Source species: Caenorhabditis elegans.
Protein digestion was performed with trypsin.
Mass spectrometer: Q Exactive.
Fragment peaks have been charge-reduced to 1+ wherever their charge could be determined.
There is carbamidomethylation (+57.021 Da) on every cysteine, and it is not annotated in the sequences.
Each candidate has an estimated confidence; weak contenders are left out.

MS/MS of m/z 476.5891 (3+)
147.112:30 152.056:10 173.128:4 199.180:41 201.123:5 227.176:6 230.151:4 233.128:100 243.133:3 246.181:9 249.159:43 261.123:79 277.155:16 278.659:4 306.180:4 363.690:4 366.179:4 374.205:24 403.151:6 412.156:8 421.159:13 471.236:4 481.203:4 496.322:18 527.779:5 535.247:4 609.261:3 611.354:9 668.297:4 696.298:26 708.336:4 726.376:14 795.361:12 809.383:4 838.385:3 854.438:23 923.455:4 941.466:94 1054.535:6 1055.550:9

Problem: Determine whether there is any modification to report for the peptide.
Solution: No reportable modification.

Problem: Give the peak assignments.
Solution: a2 233.128 | y9 941.466 | b2 261.123 | int. YI-28 249.159 | int. II-28 199.180 | y1 147.112 | b3 374.205 | y8 854.438 | y4 496.322 | int. YI 277.155 | y6 726.376 | y2 246.181 | y5 611.354 | int. II 227.176 | y10 1054.535 | int. IS 201.123 | y10^2+ 527.779 | y6^2+ 363.690 | y5^2+ 306.180 | b10^2+ 535.247 | y9^2+ 471.236 | y9-18 923.455 | int. IS-28 173.128 | int. DDHL 481.203 | int. DHL 366.179

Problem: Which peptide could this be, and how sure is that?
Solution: PYIISGADDHLVK
Estimated probability: 99%